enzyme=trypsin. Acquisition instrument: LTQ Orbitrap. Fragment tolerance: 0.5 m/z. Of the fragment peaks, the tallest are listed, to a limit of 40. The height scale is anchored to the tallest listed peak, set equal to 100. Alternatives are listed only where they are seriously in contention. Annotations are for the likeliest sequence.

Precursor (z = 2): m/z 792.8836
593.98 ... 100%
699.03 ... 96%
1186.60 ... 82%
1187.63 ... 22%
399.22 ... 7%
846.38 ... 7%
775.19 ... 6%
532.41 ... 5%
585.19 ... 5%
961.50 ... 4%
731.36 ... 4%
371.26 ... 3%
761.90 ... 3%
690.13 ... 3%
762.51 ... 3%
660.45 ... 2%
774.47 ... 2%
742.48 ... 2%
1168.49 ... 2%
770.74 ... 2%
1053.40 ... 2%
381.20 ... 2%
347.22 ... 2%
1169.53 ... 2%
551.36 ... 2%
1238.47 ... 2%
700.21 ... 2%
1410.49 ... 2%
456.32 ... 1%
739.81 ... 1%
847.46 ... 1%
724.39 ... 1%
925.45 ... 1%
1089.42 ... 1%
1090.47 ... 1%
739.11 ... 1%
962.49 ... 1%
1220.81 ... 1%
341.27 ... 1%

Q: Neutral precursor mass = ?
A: 1583.753 Da, where the mass equals 2 times (m/z − 1.00728).

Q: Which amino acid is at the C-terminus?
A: Arginine (R)

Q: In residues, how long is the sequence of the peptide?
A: Its length is 15 residues.

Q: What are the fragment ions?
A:
y3 347.22
a4 371.26
b4-H2O 381.20
b4 399.22
y5 532.41
y11(2+) 593.98
y6 660.45
y13(2+) 699.03
y7 731.36
y14(2+) 742.48
y8 846.38
y8 13C 847.46
b9 925.45
y9 961.50
y9 13C 962.49
b10 1053.40
y11-H2O 1168.49
y11 1186.60
y11 13C 1187.63

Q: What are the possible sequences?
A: TSPIPQDDAQGQATR
Confidence in the match: almost certain

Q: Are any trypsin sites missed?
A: No, none.

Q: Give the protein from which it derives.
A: DNA-directed RNA polymerase subunit beta (LOC_Os03g44484, Q10G20), residues 910 to 924; it is shared, with other genes numbering 2.

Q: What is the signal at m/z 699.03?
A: m/z 699.03 is labelled y13(2+), which refers to the last 13 residues (PIPQDDAQGQATR), charge 2+.